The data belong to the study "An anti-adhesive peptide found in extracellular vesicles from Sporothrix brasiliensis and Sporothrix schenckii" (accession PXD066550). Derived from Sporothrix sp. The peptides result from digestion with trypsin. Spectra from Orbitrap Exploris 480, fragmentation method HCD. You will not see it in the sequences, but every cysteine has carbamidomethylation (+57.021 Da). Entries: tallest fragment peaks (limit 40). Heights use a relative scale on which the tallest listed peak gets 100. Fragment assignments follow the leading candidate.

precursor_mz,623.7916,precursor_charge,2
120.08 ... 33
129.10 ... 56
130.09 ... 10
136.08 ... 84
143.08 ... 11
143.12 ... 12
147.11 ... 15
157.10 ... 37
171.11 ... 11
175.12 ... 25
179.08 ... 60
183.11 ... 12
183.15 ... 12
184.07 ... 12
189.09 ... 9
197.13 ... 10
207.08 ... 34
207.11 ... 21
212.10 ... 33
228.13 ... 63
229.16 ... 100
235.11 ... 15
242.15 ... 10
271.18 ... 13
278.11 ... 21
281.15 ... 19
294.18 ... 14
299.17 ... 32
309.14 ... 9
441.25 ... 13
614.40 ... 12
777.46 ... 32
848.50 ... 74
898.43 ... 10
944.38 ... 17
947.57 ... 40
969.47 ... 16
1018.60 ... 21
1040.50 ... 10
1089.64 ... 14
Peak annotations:
147.11 y1+ +K
294.18 y2+ +F
441.25 y3+ +F
898.43 y7+
969.47 y8+ +A
1040.50 y9+ +A
207.08 b1+ +[Carbamyl]-Y
278.11 b2+ +A
129.10 y1-H2O+
130.09 y1-NH3+
179.08 a1+
120.08 Imm-F
136.08 Imm-Y
Putative peptide: [Carbamyl]-YAADNDLFFK (prob. 90%)
PTMs: carbamylation on the N-terminus
Calculated mass: 1245.5666 Da
Mass error: +1.6 ppm
Matched intensity: 36%
Cleavages seen: 6 of 9
Neutral mass: 1245.569 Da